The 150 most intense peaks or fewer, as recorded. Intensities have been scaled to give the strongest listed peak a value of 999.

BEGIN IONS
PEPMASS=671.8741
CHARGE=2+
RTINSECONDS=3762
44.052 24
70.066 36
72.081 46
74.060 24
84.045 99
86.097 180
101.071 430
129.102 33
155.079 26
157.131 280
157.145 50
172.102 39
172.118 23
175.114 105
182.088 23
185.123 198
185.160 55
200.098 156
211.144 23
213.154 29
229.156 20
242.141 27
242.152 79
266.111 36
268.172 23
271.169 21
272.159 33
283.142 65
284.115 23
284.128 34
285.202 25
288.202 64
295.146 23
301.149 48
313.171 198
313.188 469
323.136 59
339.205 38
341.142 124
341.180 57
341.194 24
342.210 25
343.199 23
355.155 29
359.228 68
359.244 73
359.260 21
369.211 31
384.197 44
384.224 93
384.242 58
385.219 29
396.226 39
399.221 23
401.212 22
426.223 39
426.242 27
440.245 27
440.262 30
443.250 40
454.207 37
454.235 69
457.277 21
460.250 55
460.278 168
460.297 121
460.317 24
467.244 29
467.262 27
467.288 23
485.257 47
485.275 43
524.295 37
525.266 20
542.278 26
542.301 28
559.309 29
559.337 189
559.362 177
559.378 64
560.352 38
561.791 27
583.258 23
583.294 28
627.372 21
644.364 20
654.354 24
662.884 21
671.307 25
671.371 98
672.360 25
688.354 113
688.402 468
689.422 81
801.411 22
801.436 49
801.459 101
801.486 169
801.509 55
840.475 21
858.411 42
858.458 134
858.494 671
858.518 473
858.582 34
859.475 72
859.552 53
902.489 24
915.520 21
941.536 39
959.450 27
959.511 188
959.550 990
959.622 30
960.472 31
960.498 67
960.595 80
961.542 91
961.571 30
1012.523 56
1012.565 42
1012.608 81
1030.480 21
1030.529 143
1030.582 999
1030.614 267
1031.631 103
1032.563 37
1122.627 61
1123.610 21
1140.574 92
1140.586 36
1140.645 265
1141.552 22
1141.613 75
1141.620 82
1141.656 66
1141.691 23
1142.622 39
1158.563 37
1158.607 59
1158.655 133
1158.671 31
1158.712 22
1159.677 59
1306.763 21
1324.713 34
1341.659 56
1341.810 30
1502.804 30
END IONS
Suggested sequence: ALQATGLEVTAIR
Estimated probability: 0.99
Other candidates: none
Modified residues: none
Formula: C58H103N17O19
Calculated mass: 1341.7616 Da
Cleavages seen: 11 of 12
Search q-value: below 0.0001
Protein: Small ribosomal subunit protein uS11 (rpsK, A5VLI0)
Neutral mass: 1341.734 Da
Residues whose order the peaks leave open: A1-L2
Fragment matches: 1030.582 = y10; 959.550 = y9; 858.494 = y8; 313.188 = b3; 688.402 = y6; 101.071 = imm Q; 157.131 = a2; 1140.645 = y11-18; 185.123 = b2; 86.097 = imm L/I; 559.362 = y5; 801.486 = y7; 1158.655 = y11; 460.297 = y4; 175.114 = y1; 84.045 = imm E-18; 384.224 = b4; 1141.620 = y11-17; 242.152 = LQ internal; 359.244 = y3; 283.142 = QAT-18 internal; 288.202 = y2; 1159.677 = y11 isotope; 301.149 = QAT internal; 72.081 = imm V; 485.275 = b5; 1012.565 = y10-18; 443.250 = y4-17; 1142.622 = y11-17 isotope; 941.536 = y9-18; 524.295 = b6-18; 272.159 = TGL internal; 542.301 = b6; 467.262 = b5-18; 285.202 = a3; 342.210 = y3-17; 74.060 = imm T; 343.199 = ATGL internal; 399.221 = GLEV internal; 271.169 = y2-17; 457.277 = a5; 627.372 = y12-18^2+; 662.884 = precursor-18^2+; 840.475 = y8-18; 525.266 = b6-17

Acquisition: Cells removed by repeated centrifugation and 0.45 µm filtration; vesicles pelleted by ultracentrifugation. Pellets lysed by pressure in n-propanol/ammonium bicarbonate; pressure-cycling trypsin digestion; C18 nano-LC 180 min gradient, TripleTOF 5600 data-dependent MS/MS. Experimental condition: organism: Lactobacillus reuteri; strain: ATCC 23272; material: cell pellet; time: 60 h growth; medium: MRS broth, anaerobic. Digested with trypsin. Acquisition was done on TripleTOF 5600.